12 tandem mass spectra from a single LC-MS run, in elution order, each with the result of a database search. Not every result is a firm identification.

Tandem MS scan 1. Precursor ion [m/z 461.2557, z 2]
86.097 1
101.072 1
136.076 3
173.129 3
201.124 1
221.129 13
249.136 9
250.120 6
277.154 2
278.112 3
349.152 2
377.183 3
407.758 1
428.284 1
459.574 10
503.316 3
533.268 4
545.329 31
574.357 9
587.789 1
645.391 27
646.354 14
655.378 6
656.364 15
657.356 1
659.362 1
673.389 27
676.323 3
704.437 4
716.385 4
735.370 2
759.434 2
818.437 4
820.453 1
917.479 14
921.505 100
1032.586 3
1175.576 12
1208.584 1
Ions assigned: 545.329 -> y5 | 673.389 -> y6 +Q | 820.453 -> y7 +F | 377.183 -> b3 +TFQ | 655.378 -> y6-H2O | 656.364 -> y6-NH3 | 221.129 -> a2 | 921.505 -> precursor | 86.097 -> L/I immonium | 101.072 -> Q immonium
Ranked matches:
- TFQPSTIK (prob. 90%)
Modified residues: none
Intensity explained: 57%
Measured neutral mass: 920.497 Da
Order not shown by the fragments: P4-K8
Looks chimeric with: NYAAGSLVK, charge 2, m/z 461.75; its peaks: 278.112 -> b2 | 349.152 -> b3 | 503.316 -> y5 | 574.357 -> y6 | 645.391 -> y7

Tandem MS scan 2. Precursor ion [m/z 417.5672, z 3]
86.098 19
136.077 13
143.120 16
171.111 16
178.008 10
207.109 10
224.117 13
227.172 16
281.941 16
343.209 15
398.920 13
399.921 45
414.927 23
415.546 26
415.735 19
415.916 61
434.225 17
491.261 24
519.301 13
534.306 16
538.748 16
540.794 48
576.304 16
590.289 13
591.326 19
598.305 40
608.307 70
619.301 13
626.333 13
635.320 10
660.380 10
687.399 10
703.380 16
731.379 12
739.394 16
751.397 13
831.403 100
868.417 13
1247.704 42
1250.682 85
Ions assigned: 739.394 -> y6 | 868.417 -> y7 +E | 491.261 -> y8^2 +L | 540.794 -> y9^2 +V | 576.304 -> y10^2 +A | 171.111 -> b2 +VA | 608.307 -> y5-NH3 | 143.120 -> a2 | 1250.682 -> precursor | 86.098 -> L/I immonium
Ranked matches:
- VAVLENHELAR (prob. 99%)
Modified residues: none
Intensity explained: 33%
Measured neutral mass: 1249.680 Da
Order not shown by the fragments: N6-R11

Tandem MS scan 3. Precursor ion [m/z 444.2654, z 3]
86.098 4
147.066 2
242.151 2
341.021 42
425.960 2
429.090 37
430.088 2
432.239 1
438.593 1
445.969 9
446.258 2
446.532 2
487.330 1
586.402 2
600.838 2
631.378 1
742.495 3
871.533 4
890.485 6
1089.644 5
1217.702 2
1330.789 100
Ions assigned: 487.330 -> y4 | 586.402 -> y5 +V | 742.495 -> y7 +GV | 871.533 -> y8 +E | 1089.644 -> y10 +AF | 1217.702 -> y11 +Q | 242.151 -> b2 +LQ | 600.838 -> y11-NH3^2 | 438.593 -> precursor-NH3^3 | 1330.789 -> precursor | 86.098 -> L/I immonium
Ranked matches:
- LQAFEGVVIAKR (prob. 90%)
Modified residues: none
Intensity explained: 55%
Measured neutral mass: 1329.774 Da
Order not shown by the fragments: A3-F4, G6-V7, I9-R12

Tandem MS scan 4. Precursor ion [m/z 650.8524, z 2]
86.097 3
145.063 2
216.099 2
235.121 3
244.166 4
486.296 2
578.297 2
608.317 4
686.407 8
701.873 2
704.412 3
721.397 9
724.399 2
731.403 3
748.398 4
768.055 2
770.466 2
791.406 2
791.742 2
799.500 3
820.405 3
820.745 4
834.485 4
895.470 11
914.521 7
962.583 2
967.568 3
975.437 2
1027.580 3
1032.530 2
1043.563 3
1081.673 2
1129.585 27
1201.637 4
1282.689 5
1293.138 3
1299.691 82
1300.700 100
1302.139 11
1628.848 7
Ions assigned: 244.166 -> y2 +PK | 486.296 -> y4 +EI | 686.407 -> y6 +TV | 799.500 -> y7 +I | 914.521 -> y8 +D | 1043.563 -> y9 +E | 1201.637 -> y11 +GT | 1300.700 -> precursor | 86.097 -> L/I immonium
Ranked matches:
- VGTEDITVEIPK (prob. 45%)
- VGTEDLTVEIPK (prob. 45%)
Leucine and isoleucine cannot be told apart here.
Measured neutral mass: 1299.690 Da
Looks chimeric with: SGSAMLHYQPEDNPNKIINVGYR, charge 4, m/z 651.57; its peaks: 145.063 -> b2 | 608.317 -> y5 | 721.397 -> y6 | 834.485 -> y7 | 962.583 -> y8 | 975.437 -> b9 | 1628.848 -> y14

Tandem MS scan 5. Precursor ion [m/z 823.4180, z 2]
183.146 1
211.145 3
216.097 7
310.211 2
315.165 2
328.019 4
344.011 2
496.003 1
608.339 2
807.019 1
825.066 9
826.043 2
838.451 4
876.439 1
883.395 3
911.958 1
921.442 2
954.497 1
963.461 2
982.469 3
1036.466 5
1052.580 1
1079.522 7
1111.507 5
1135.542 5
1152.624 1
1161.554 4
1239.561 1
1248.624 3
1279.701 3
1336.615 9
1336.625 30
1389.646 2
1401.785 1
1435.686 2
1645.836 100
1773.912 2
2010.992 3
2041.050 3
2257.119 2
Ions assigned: 608.339 -> y6 | 883.395 -> y8 +C[Carbamidomethyl]D | 982.469 -> y9 +V | 1111.507 -> y10 +E | 1239.561 -> y11 +Q | 1336.615 -> y12 +P | 1435.686 -> y13 +V | 211.145 -> b2 +LP | 310.211 -> b3 +V | 183.146 -> a2
Ranked matches:
- LPVPQEVC[Carbamidomethyl]DAYGGIK (prob. 90%)
Modified residues: carbamidomethylation on C8
Intensity explained: 13%
Measured neutral mass: 1644.821 Da
Order not shown by the fragments: L1-P2, C8-D9, A10-K15

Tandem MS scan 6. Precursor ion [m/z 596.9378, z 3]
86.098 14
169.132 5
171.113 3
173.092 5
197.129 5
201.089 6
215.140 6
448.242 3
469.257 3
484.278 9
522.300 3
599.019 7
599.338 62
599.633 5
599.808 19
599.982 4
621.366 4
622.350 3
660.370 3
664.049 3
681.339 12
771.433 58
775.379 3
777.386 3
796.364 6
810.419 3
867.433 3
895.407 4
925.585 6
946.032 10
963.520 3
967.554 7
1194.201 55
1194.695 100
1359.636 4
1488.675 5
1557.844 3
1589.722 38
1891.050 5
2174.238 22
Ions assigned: 469.257 -> y3 +FFR | 681.339 -> y5 +PD | 201.089 -> b2 +AE | 173.092 -> a2
Ranked matches:
- AETEDGRWYPDFFR (prob. 60%)
Measured neutral mass: 1787.792 Da

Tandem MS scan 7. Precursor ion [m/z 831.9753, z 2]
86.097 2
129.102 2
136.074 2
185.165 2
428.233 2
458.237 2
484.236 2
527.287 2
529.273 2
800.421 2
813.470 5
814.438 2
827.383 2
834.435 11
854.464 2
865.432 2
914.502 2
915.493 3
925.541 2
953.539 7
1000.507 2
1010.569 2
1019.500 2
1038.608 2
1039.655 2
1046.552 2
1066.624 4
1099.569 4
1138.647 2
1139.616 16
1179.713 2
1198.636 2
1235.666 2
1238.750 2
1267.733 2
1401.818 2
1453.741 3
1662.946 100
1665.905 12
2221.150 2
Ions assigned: 484.236 -> y4 | 1138.647 -> y10 | 1235.666 -> y11 +P | 854.464 -> b8 | 953.539 -> b9 +V | 1066.624 -> b10 +L | 1179.713 -> b11 +I | 129.102 -> y1-H2O | 925.541 -> a9 | 1662.946 -> precursor | 86.097 -> L/I immonium | 136.074 -> Y immonium
Ranked matches:
- GLTRPELSVLISYSK (prob. 90%)
Modified residues: none
Intensity explained: 58%
Measured neutral mass: 1661.936 Da
Order not shown by the fragments: G1-R4, E6-S8, S12-K15

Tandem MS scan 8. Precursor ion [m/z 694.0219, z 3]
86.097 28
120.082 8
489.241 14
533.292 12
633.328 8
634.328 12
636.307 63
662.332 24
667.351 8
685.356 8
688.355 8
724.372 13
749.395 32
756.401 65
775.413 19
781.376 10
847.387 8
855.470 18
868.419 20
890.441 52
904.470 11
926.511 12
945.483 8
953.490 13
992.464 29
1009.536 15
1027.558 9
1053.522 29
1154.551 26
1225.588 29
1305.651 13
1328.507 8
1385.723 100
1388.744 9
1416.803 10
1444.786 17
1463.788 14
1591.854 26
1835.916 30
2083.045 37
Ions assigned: 533.292 -> y4 | 662.332 -> y5 +E | 775.413 -> y6 +I | 890.441 -> y7 +D | 1053.522 -> y8 +Y | 1154.551 -> y9 +T | 1225.588 -> y10 +A | 685.356 -> b6 | 756.401 -> b7 +A | 855.470 -> b8 +V | 926.511 -> b9 +A | 1027.558 -> b10 +T | 1305.651 -> b12 +YD | 953.490 -> b17^2 | 667.351 -> b6-H2O | 1009.536 -> b10-H2O | 688.355 -> precursor-NH3^3 | 86.097 -> L/I immonium
Ranked matches:
- RLADQTAVATYDIEQMVR (prob. 99%)
Modified residues: none
Intensity explained: 44%
Measured neutral mass: 2079.044 Da
Order not shown by the fragments: R1-T6, Q15-V17

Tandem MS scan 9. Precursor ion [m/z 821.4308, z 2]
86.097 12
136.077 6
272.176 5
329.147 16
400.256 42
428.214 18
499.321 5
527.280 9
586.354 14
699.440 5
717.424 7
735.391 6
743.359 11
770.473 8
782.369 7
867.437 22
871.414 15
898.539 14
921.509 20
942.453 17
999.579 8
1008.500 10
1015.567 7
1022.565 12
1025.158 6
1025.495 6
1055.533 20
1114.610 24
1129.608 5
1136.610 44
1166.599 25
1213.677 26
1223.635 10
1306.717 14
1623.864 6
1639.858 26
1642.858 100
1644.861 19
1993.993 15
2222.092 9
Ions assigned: 717.424 -> y7 | 921.509 -> y9 +GF | 1022.565 -> y10 +T | 1136.610 -> y11 +N | 1306.717 -> y13 +GI | 735.391 -> y14^2 +Y | 86.097 -> L/I immonium | 136.077 -> Y immonium
Ranked matches:
- TAYGINTGFGLLASTR (prob. 90%)
Modified residues: none
Intensity explained: 19%
Measured neutral mass: 1640.847 Da
Order not shown by the fragments: T1-A2, G4-I5, G8-F9, G10-R16

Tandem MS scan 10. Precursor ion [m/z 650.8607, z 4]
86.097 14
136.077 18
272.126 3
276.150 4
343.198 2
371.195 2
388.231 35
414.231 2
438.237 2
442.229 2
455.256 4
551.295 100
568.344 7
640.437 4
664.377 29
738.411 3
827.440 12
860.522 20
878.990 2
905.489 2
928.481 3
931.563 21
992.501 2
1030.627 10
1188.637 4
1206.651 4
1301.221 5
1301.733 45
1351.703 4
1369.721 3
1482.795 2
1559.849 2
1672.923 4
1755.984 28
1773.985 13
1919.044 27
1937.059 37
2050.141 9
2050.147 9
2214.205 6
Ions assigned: 388.231 -> y4 | 551.295 -> y5 +Y | 276.150 -> y5^2 | 664.377 -> y6 +I | 827.440 -> y7 +Y | 414.231 -> y7^2 | 928.481 -> y8 +T | 455.256 -> b5 | 568.344 -> b6 +I | 1559.849 -> b15 | 1672.923 -> b16 +L | 1773.985 -> b17 +T | 1937.059 -> b18 +Y | 2050.141 -> b19 +I | 738.411 -> b20^3 +Y | 438.237 -> b5-NH3 | 1755.984 -> b17-H2O | 878.990 -> b17-NH3^2 | 1919.044 -> b18-H2O | 86.097 -> L/I immonium | 136.077 -> Y immonium
Ranked matches:
- IAGVNIPDNKHTVISLTYIYGVGR (prob. 90%)
Modified residues: none
Intensity explained: 70%
Measured neutral mass: 2599.414 Da
Order not shown by the fragments: I1-N5, P7-S15, G21-R24

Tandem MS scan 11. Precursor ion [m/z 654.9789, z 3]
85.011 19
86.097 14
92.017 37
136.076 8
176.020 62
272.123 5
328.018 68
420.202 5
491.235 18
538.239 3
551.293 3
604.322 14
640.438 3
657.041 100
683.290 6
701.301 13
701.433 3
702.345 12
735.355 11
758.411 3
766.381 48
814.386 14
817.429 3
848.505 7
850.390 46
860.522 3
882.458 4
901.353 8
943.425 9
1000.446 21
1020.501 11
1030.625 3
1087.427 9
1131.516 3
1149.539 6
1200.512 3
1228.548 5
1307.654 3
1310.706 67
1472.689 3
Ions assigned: 420.202 -> y3 +NMR | 491.235 -> y4 +A | 604.322 -> y5 +L | 735.355 -> y6 +M | 850.390 -> y7 +D | 1020.501 -> y9 +GI | 1149.539 -> y10 +E | 538.239 -> b5 | 701.301 -> b6 +Y | 814.386 -> b7 +I | 943.425 -> b8 +E | 1000.446 -> b9 +G | 1228.548 -> b11 +ID | 1472.689 -> b13 +ML | 1131.516 -> y10-H2O | 683.290 -> b6-H2O | 86.097 -> L/I immonium | 136.076 -> Y immonium
Ranked matches:
- HNAQSYIEGIDMLANMR (prob. 99%)
Modified residues: none
Intensity explained: 31%
Measured neutral mass: 1961.915 Da
Order not shown by the fragments: H1-S5, N15-R17

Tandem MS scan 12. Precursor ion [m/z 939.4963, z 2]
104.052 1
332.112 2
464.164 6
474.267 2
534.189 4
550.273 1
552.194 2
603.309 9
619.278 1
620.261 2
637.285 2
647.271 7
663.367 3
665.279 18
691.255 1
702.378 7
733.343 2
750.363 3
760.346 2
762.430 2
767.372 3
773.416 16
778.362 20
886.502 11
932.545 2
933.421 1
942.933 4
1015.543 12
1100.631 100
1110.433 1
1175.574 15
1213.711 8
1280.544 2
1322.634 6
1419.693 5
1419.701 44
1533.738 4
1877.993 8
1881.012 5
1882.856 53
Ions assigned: 663.367 -> y7 | 762.430 -> y8 +V | 932.545 -> y10 +GI | 1100.631 -> y12 +PA | 1213.711 -> y13 +I | 552.194 -> b5 | 665.279 -> b6 +L | 778.362 -> b7 +I | 647.271 -> b6-H2O | 760.346 -> b7-H2O | 637.285 -> a6 | 750.363 -> a7 | 1877.993 -> precursor
Ranked matches:
- SGYEDLIPAGIVLTGGTSK (prob. 90%)
Modified residues: none
Intensity explained: 44%
Measured neutral mass: 1876.978 Da
Order not shown by the fragments: S1-D5, P8-A9, G10-I11, L13-K19

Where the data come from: The biological source of the sample is Pseudomonas fluorescens. Sample conditions: material: cells; medium: BHI broth; time: 24 h growth; extract: whole-cell lysate, tryptic digest. Protease used: trypsin. Recorded on TripleTOF 6600.